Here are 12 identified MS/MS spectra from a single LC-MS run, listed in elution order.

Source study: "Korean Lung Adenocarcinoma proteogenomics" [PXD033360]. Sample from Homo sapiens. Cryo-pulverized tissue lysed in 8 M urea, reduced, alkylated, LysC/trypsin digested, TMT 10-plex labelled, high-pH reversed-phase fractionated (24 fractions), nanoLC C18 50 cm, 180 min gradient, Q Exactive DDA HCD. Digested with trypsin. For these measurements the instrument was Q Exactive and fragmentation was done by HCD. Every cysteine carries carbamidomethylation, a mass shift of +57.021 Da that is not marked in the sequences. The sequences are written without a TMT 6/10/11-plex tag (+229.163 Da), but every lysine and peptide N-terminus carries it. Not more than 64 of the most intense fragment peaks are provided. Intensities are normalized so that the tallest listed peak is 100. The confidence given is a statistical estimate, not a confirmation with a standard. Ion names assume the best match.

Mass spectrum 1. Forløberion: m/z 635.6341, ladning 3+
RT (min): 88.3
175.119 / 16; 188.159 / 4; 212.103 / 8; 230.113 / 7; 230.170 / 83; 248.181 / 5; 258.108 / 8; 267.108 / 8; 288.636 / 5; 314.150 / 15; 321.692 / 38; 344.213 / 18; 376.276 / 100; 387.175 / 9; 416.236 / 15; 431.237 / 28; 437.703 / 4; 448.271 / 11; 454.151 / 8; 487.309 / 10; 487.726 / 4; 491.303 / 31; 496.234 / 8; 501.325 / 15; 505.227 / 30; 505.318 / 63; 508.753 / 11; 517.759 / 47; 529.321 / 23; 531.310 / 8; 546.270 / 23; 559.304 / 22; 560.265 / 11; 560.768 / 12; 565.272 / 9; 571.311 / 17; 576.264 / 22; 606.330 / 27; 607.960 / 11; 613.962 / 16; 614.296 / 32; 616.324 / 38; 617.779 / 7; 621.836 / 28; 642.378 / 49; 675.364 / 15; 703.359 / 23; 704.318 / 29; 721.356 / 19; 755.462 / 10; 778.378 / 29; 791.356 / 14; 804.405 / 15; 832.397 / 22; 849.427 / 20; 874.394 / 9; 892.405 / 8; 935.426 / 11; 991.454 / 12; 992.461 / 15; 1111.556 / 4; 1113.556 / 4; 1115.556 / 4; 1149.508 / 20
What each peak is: tag ion (230.17) | b1+ (344.21) | y1+ (376.28) | y2+ (491.30) | a3+ (531.31) | b3+ (559.30) | y3+ (606.33) | parent-CH4SO+++ (613.96) | parent-CH4SO+++ isotope (614.30) | b4+ (616.32) | a5+ (675.36) | b5+ (703.36) | y4+ (721.36) | y5+ (778.38) | a6+ (804.41) | b6+ (832.40)
Leading candidate: NSQGSEM(ox)FGDDDK as its M+1 isotope [90%]

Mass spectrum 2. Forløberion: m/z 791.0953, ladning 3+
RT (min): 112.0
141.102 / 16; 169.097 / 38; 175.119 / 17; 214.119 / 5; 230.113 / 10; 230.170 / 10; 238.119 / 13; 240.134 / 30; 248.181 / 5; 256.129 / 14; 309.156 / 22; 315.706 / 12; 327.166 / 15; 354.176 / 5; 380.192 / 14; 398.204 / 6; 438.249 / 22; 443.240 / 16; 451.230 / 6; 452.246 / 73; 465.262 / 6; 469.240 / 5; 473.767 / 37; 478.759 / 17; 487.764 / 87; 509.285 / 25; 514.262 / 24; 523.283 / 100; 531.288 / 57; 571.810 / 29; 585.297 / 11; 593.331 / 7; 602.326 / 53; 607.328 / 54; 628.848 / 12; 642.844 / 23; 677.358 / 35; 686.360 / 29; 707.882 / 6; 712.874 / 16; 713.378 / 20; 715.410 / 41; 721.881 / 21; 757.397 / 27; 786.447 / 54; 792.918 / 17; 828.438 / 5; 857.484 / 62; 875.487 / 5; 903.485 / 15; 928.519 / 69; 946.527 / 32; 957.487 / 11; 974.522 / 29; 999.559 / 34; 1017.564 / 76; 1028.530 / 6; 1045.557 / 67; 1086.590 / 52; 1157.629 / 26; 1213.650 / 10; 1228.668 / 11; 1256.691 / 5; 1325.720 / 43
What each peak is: AP-CO internal (141.10) | AP internal (169.10) | y1+ (175.12) | AAA internal (214.12) | ASA internal (230.11) | tag ion (230.17) | APS-H2O internal (238.12) | AAP internal (240.13) | APS internal (256.13) | SAAP internal (327.17) | PAASA internal (398.20) | b8-H2O++ (443.24) | b8++ (452.25) | PAASAA internal (469.24) | b9-H2O++ (478.76) | b9++ (487.76) | y5-NH3+ (514.26) | b10++ (523.28) | y5+ (531.29) | b11++ (571.81) | y6-NH3+ (585.30) | y6+ (602.33) | b12++ (607.33) | b13++ (642.84) | b14-H2O++ (677.36) | b14++ (686.36) | b15-H2O++ (712.87) | b15-H2O++ isotope (713.38) | y7+ (715.41) | b15++ (721.88) | b16++ (757.40) | y8+ (786.45) | b17++ (792.92) | b18++ (828.44) | y9+ (857.48) | a8+ (875.49) | b8+ (903.49) | y10+ (928.52) | a9+ (946.53) | b9-NH3+ (957.49) | b9+ (974.52) | y11+ (999.56) | a10+ (1017.56) | b10-NH3+ (1028.53) | b10+ (1045.56) | y12+ (1086.59) | y13+ (1157.63) | b12+ (1213.65) | y14+ (1228.67) | y15+ (1325.72)
Leading candidate: RSGASGASAAPAASAAAALAPSATR as its M+1 isotope [99%]

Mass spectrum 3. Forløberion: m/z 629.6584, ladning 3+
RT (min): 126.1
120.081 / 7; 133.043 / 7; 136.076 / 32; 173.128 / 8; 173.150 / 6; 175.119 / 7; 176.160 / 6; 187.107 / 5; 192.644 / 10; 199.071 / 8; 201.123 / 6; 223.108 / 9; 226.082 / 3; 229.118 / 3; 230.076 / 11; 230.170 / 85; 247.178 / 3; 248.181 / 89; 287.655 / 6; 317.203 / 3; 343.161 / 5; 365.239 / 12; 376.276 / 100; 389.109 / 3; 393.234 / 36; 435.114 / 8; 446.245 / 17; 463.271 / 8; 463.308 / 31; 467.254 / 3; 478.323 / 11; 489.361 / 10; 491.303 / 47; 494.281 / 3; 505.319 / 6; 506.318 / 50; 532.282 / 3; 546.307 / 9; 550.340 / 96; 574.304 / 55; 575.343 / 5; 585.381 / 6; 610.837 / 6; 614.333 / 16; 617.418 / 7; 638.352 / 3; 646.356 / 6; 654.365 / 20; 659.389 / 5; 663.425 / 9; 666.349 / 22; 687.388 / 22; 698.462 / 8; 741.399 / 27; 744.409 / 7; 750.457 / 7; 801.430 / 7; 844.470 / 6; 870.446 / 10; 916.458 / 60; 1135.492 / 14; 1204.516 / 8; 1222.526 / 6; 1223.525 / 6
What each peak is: immonium Y (136.08) | GGD internal (230.08) | tag ion (230.17) | b1+ (317.20) | LGGD internal (343.16) | y1+ (376.28) | b2+ (446.25) | y2+ (491.30) | a3+ (546.31) | b3+ (574.30) | y3+ (654.37) | a4+ (659.39) | b4+ (687.39) | y4+ (741.40) | b5+ (744.41) | b6+ (801.43) | y5+ (870.45) | b7+ (916.46)
Leading candidate: SEQLGGDVESYDK as its M+2 isotope [99%]

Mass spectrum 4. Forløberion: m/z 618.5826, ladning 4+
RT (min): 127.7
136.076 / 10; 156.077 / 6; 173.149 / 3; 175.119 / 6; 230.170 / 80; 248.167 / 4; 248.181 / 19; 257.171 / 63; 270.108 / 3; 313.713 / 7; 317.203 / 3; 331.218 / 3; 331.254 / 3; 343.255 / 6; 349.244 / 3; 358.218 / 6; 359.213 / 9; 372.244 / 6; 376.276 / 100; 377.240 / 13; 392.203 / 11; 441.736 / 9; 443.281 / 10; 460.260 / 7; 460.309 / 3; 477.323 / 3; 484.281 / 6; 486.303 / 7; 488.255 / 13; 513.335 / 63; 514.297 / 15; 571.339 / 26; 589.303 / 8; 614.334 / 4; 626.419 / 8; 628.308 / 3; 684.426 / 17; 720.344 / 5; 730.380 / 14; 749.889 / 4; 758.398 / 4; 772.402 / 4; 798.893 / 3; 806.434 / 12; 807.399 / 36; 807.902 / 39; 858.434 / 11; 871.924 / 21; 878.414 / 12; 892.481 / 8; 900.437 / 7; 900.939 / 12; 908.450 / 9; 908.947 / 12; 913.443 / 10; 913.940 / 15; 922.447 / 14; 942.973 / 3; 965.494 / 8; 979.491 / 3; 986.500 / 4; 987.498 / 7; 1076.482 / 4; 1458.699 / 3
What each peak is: tag ion (230.17) | y2++ (257.17) | y3++ (313.71) | a1+ (331.22) | b1+ (359.21) | y1+ (376.28) | a2+ (460.26) | b2+ (488.26) | y2+ (513.34) | a3+ (589.30) | y3+ (626.42) | b4+ (730.38) | b12++ (749.89) | b13-NH3++ (798.89) | y13++ (806.43) | b13++ (807.40) | b13++ isotope (807.90) | b5+ (858.43) | b14++ (871.92) | b15-H2O++ (913.44) | b15-NH3++ (913.94) | b15++ (922.45) | b7+ (986.50) | b7+ isotope (987.50)
Leading candidate: EEELQGALARGDDETLHK as its M+2 isotope [99%]

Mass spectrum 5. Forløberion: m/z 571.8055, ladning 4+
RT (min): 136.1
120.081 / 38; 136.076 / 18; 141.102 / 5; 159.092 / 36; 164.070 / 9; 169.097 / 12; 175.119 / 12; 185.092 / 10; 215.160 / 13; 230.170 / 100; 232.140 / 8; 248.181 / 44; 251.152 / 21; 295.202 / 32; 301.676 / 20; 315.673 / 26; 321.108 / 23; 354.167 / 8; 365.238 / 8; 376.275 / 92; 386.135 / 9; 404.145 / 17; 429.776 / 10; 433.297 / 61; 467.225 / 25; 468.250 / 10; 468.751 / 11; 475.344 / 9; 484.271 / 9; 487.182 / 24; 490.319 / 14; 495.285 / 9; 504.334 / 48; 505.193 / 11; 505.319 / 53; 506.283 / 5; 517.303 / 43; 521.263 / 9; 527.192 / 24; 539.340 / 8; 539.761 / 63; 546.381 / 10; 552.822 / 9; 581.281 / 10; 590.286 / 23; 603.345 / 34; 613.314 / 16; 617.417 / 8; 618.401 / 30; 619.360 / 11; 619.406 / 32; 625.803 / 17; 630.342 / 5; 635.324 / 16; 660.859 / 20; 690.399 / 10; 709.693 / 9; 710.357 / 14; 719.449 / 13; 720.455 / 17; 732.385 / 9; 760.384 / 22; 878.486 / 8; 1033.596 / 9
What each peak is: immonium F (120.08) | immonium W (159.09) | tag ion (230.17) | b2++ (251.15) | y3++ (295.20) | b3++ (315.67) | y1+ (376.28) | b2-NH3+ (484.27) | y7++ (517.30) | b6++ (539.76) | y8++ (552.82) | b7-H2O++ (581.28) | b7++ (590.29) | y9++ (603.35) | b3-NH3+ (613.31) | b8++ (625.80) | b3+ (630.34) | y10++ (660.86) | b4-NH3+ (760.38) | y7+ (1033.60)
Leading candidate: RDEFWDTAPAFEGRK as its M+1 isotope [99%]

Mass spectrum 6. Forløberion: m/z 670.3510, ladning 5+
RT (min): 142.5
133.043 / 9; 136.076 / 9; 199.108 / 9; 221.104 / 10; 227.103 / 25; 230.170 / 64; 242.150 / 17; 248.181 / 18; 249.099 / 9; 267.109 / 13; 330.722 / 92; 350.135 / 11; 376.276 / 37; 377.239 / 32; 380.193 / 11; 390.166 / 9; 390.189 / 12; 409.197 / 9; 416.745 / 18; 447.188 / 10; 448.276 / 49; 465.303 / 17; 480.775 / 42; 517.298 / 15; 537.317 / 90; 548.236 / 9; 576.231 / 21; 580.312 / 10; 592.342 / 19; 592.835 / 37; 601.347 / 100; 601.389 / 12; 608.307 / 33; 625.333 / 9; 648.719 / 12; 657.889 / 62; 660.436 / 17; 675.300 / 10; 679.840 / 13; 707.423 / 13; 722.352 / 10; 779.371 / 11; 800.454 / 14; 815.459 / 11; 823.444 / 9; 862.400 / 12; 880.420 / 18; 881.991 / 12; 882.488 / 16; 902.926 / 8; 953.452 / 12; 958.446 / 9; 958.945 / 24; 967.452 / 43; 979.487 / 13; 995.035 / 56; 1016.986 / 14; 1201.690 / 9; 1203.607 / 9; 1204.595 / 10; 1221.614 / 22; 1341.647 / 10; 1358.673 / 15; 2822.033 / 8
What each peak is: immonium C(cam) (133.04) | immonium Y (136.08) | PE-CO internal (199.11) | PE internal (227.10) | tag ion (230.17) | IQ internal (242.15) | EH-H2O internal (249.10) | EH internal (267.11) | y3++ (330.72) | EYG internal (350.14) | y1+ (376.28) | b1+ (377.24) | IEH internal (380.19) | PEY internal (390.17) | y5++ (416.75) | PEYG internal (447.19) | b2+ (448.28) | y6++ (480.78) | y7++ (537.32) | PEYGE internal (576.23) | a3+ (580.31) | y8-H2O++ (592.34) | y8-NH3++ (592.84) | y8++ (601.35) | b3+ (608.31) | y9++ (657.89) | y3+ (660.44) | PEYGEV internal (675.30) | b10++ (679.84) | y10++ (707.42) | b4+ (722.35) | b5+ (779.37) | y12++ (800.45) | y5-NH3+ (815.46) | b6+ (880.42) | y13++ (881.99) | y13++ isotope (882.49) | b14++ (902.93) | b15-H2O++ (958.45) | b15-NH3++ (958.95) | b15++ (967.45) | b7+ (979.49) | y15++ (995.04) | b16++ (1016.99) | y8+ (1201.69) | b9-H2O+ (1203.61) | b9-NH3+ (1204.60) | b9+ (1221.61) | b10-NH3+ (1341.65) | b10+ (1358.67)
Leading candidate: FACNGTVIEHPEYGEVIQLQGDQRK as its M+1 isotope [99%]

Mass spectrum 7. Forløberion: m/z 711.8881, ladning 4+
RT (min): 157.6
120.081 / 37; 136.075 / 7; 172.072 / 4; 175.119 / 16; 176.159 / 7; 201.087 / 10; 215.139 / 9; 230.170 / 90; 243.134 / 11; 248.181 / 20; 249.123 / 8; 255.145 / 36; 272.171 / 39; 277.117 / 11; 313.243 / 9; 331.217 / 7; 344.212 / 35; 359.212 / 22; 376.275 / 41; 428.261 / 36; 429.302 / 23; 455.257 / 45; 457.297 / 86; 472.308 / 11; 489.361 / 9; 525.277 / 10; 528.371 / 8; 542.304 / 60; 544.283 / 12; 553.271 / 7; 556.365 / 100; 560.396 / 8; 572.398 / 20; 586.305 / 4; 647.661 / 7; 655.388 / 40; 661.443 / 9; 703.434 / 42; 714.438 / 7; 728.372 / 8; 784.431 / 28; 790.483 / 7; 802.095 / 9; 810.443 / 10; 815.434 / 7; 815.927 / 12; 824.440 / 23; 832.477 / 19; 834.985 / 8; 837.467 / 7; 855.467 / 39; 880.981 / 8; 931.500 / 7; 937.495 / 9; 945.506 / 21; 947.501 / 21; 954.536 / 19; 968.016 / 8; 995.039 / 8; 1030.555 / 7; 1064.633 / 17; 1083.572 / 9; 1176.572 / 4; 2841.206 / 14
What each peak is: immonium F (120.08) | NG internal (172.07) | y1+ (175.12) | AE internal (201.09) | LE-CO internal (215.14) | tag ion (230.17) | LE internal (243.13) | FE-CO internal (249.12) | y2-NH3+ (255.15) | y2+ (272.17) | FE internal (277.12) | b1+ (344.21) | y4+ (428.26) | a2+ (429.30) | b2+ (457.30) | NK internal (472.31) | y5-NH3+ (525.28) | a3+ (528.37) | y5+ (542.30) | b3+ (556.37) | y6+ (655.39) | b4+ (703.43) | NKLE internal (714.44) | y7+ (784.43) | b10-NH3++ (815.93) | b10++ (824.44) | b5+ (832.48) | y8+ (855.47) | b11++ (880.98) | b12++ (945.51) | b6+ (947.50) | y9+ (954.54) | b13++ (995.04) | b14++ (1030.56) | y10+ (1083.57) | b8+ (1176.57)
Leading candidate: NLVFEDNDNKLEVAELNGVPR as its M+1 isotope [99%]

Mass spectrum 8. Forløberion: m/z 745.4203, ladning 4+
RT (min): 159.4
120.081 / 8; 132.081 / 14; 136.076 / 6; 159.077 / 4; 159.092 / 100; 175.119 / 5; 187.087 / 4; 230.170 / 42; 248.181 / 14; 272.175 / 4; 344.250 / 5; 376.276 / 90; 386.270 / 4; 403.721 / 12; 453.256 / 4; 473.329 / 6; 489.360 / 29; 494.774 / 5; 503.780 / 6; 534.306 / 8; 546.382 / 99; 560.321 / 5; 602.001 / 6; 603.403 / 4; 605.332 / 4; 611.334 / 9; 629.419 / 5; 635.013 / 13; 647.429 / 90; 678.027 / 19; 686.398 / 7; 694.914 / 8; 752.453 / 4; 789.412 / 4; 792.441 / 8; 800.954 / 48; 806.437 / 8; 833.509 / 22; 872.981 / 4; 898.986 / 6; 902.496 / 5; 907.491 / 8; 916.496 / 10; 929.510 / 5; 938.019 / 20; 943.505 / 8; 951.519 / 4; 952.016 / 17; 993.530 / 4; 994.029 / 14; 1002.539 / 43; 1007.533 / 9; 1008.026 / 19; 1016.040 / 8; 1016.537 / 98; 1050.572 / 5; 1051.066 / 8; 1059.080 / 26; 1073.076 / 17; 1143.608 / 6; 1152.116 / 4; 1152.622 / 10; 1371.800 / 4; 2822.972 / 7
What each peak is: immonium F (120.08) | SA internal (159.08) | immonium W (159.09) | tag ion (230.17) | y1+ (376.28) | b1+ (386.27) | b5++ (403.72) | b6++ (453.26) | y2+ (489.36) | b7-H2O++ (494.77) | b7++ (503.78) | b12+++ (534.31) | y3+ (546.38) | b8++ (560.32) | b15+++ (611.33) | y4-H2O+ (629.42) | b16+++ (635.01) | y4+ (647.43) | b17+++ (678.03) | b10-NH3++ (686.40) | b10++ (694.91) | b5-NH3+ (789.41) | b12-NH3++ (792.44) | b12++ (800.95) | b5+ (806.44) | y5+ (833.51) | b14++ (872.98) | b15-H2O++ (907.49) | b15++ (916.50) | b16-NH3++ (943.51) | b16++ (952.02) | b17-H2O++ (1007.53) | b17-NH3++ (1008.03) | b17++ (1016.54) | b18++ (1073.08) | b10-NH3+ (1371.80)
Leading candidate: RGSFEVTLLRPDGSSAELWTGIK as its M+1 isotope [99%]

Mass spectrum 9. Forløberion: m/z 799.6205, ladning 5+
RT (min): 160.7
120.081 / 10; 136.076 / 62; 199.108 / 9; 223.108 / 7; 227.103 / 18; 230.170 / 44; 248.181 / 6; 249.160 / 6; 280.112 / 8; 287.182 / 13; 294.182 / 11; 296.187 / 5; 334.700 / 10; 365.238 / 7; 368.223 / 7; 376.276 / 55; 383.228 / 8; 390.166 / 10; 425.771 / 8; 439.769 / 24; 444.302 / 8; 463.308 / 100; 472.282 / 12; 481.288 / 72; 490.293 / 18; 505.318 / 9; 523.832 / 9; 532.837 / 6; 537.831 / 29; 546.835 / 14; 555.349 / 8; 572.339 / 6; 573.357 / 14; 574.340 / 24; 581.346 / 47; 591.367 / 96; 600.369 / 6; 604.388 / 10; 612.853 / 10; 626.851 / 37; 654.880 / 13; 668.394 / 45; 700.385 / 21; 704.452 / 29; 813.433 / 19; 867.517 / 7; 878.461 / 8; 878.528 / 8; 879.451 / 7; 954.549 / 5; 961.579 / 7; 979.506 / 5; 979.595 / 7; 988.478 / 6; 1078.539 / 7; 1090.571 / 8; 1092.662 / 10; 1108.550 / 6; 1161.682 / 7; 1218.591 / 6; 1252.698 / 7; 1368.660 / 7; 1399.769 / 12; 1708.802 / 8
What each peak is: immonium F (120.08) | immonium Y (136.08) | PE-CO internal (199.11) | PE internal (227.10) | tag ion (230.17) | y3-H2O++ (287.18) | y3++ (296.19) | b4++ (334.70) | y1+ (376.28) | b5++ (383.23) | PEY internal (390.17) | b6++ (439.77) | b2+ (444.30) | y2+ (463.31) | b7-H2O++ (481.29) | b7++ (490.29) | b8-H2O++ (537.83) | b8++ (546.84) | y3-H2O+ (573.36) | y3-NH3+ (574.34) | y3+ (591.37) | GANK internal (600.37) | b9++ (626.85) | b4+ (668.39) | b10++ (700.39) | y4+ (704.45) | b12++ (813.43) | y5+ (867.52) | b6+ (878.53) | y6+ (954.55) | b8+ (1092.66) | b9+ (1252.70) | b10+ (1399.77)
Leading candidate: ITHSPLTICFPEYTGANKYDEAASYIQSK as its M+2 isotope [90%]; else ITHSPLTICFPEYTGAN(deam)KYDEAASYIQSK as its M+1 isotope [5%]

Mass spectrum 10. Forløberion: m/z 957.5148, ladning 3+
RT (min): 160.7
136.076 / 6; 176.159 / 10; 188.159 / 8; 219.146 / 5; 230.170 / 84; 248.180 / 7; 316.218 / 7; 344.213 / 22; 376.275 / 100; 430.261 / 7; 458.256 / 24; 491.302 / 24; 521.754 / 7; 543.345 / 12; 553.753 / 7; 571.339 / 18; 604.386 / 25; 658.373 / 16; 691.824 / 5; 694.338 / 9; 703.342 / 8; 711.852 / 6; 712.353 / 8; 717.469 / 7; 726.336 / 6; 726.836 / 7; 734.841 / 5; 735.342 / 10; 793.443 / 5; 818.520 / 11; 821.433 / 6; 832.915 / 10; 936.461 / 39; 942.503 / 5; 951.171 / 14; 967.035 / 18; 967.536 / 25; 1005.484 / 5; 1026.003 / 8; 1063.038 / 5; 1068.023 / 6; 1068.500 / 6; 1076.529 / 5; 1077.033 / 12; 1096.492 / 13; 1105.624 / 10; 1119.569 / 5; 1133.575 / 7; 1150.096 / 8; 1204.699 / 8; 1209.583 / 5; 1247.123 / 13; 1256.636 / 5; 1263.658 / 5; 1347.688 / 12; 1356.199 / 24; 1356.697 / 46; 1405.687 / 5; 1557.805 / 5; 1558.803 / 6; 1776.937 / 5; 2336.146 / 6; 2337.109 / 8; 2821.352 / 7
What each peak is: immonium Y (136.08) | tag ion (230.17) | a1+ (316.22) | b1+ (344.21) | y1+ (376.28) | a2+ (430.26) | b2+ (458.26) | y2+ (491.30) | a3+ (543.35) | b3+ (571.34) | y3+ (604.39) | b4+ (658.37) | b10-NH3++ (703.34) | b10++ (711.85) | b10++ isotope (712.35) | y4+ (717.47) | a5+ (793.44) | y5+ (818.52) | b5+ (821.43) | b12++ (832.92) | b6+ (936.46) | parent-NH3+++ (951.17) | y15++ (967.04) | y15++ isotope (967.54) | b16++ (1026.00) | b17-NH3++ (1068.02) | a7+ (1068.50) | b17++ (1076.53) | b17++ isotope (1077.03) | b7+ (1096.49) | y8+ (1105.62) | y9+ (1204.70) | b8+ (1209.58) | b20++ (1247.12)
Leading candidate: NNLSYDCIGRLEVGTETIIDK as its M+2 isotope [99%]

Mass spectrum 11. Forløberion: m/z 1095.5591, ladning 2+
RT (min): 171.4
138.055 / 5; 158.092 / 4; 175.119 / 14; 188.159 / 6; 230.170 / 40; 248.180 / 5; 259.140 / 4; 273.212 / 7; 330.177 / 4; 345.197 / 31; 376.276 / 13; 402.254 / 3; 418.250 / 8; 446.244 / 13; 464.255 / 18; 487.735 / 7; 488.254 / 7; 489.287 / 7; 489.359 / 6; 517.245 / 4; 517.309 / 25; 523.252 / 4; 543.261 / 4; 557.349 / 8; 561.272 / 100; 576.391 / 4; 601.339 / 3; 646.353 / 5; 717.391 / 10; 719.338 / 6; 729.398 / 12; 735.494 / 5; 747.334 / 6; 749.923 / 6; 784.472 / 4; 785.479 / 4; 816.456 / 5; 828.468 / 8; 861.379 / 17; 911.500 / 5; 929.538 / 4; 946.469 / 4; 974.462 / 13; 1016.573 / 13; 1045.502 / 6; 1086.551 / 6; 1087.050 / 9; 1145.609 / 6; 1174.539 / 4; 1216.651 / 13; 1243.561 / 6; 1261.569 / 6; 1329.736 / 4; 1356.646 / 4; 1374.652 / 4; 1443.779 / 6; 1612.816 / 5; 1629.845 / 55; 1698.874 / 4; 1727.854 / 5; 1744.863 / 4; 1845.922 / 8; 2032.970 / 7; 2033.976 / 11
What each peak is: y1-NH3+ (158.09) | y1+ (175.12) | tag ion (230.17) | y2-NH3+ (259.14) | y3-NH3+ (330.18) | b1+ (345.20) | a2+ (418.25) | b2+ (446.24) | y5+ (517.31) | b3-H2O+ (543.26) | b3+ (561.27) | y6+ (646.35) | y7+ (717.39) | a5+ (719.34) | b5+ (747.33) | y8+ (816.46) | b6+ (861.38) | y9+ (929.54) | a7+ (946.47) | b7+ (974.46) | y10+ (1016.57) | b8+ (1045.50) | parent-H2O++ (1086.55) | parent-NH3++ (1087.05) | y11+ (1145.61) | b9+ (1174.54) | y12+ (1216.65) | b10-H2O+ (1243.56) | b10+ (1261.57) | y13+ (1329.74) | b11-H2O+ (1356.65) | b11+ (1374.65) | y14+ (1443.78) | y16-NH3+ (1612.82) | y16+ (1629.85) | y17-NH3+ (1727.85) | y17+ (1744.86) | y18+ (1845.92)
Leading candidate: DTN(deam)GENIAESLVAEGLATR [99%]

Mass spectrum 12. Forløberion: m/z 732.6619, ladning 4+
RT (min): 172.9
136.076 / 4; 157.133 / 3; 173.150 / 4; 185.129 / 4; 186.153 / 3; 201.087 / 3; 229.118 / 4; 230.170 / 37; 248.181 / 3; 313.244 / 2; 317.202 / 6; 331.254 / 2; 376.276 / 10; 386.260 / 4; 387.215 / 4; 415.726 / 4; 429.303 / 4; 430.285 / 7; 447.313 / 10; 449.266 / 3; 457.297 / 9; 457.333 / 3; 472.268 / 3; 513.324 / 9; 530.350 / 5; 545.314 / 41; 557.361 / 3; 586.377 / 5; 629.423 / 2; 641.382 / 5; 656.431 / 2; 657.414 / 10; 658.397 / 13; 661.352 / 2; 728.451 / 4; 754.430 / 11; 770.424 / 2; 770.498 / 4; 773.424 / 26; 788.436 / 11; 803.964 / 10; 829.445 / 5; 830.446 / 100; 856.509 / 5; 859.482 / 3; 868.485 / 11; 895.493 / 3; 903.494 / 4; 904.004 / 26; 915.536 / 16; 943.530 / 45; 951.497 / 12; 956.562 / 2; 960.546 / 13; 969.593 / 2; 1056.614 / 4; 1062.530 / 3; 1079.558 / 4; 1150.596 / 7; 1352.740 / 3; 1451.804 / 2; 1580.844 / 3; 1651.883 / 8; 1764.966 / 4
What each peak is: immonium Y (136.08) | IA-CO internal (157.13) | IA internal (185.13) | AE internal (201.09) | LD internal (229.12) | tag ion (230.17) | b1+ (317.20) | y1+ (376.28) | y2-H2O+ (429.30) | b2+ (430.29) | y2+ (447.31) | VK internal (457.33) | y3-CH4SO+ (530.35) | b3+ (545.31) | KAQ internal (557.36) | EVK internal (586.38) | VKAQ internal (656.43) | AEVK internal (657.41) | b4+ (658.40) | b5+ (773.42) | y5-CH4SO+ (788.44) | b6+ (830.45) | a7+ (915.54) | b7+ (943.53) | y6-CH4SO+ (951.50) | b14++ (956.56) | b8+ (1056.61) | y7-CH4SO+ (1079.56) | y8-CH4SO+ (1150.60)
Leading candidate: SLDLDGIIAEVKAQYEEM(ox)AK as its M+1 isotope [90%]